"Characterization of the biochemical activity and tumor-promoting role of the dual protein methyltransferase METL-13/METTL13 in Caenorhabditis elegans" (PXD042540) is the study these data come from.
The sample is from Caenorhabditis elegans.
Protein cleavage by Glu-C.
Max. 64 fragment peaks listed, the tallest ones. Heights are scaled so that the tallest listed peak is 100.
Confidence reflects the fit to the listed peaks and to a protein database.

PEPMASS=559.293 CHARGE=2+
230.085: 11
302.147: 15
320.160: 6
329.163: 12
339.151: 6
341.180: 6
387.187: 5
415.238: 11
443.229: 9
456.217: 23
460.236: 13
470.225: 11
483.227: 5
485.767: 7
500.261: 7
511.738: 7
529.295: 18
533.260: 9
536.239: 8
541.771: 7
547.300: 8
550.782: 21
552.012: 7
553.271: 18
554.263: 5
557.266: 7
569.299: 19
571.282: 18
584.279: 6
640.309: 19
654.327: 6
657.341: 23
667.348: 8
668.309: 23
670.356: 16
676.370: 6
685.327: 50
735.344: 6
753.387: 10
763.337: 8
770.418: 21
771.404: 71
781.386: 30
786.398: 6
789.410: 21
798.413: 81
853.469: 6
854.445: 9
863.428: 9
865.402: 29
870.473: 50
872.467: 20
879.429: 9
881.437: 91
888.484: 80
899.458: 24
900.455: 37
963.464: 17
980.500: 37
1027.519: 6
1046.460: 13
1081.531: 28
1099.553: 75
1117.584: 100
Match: TQVNQNITVT 99%
Modifications: none; Share of listed intensity explained: 59%; Backbone bonds with an ion: 7 of 9; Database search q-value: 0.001; Protein match: Glutamyl endopeptidase (sspA, P0C1U8); Residues: 191-200; Precursor neutral mass: 1116.571 Da; Termini: one end was not made by the enzyme
Assignments: 547.300 = y(5)+, 789.410 = y(7)+ +NQ, 888.484 = y(8)+ +V, 443.229 = b(4)+, 571.282 = b(5)+ +Q, 685.327 = b(6)+ +N, 798.413 = b(7)+ +I, 899.458 = b(8)+ +T, 529.295 = y(5)-H2O+, 771.404 = y(7)-H2O+, 870.473 = y(8)-H2O+, 553.271 = b(5)-H2O+, 554.263 = b(5)-NH3+, 668.309 = b(6)-NH3+, 781.386 = b(7)-NH3+, 881.437 = b(8)-H2O+, 980.500 = b(9)-H2O+, 770.418 = a(7)+, 550.782 = precursor-NH3++, 1117.584 = precursor+, 456.217 = internal VNQN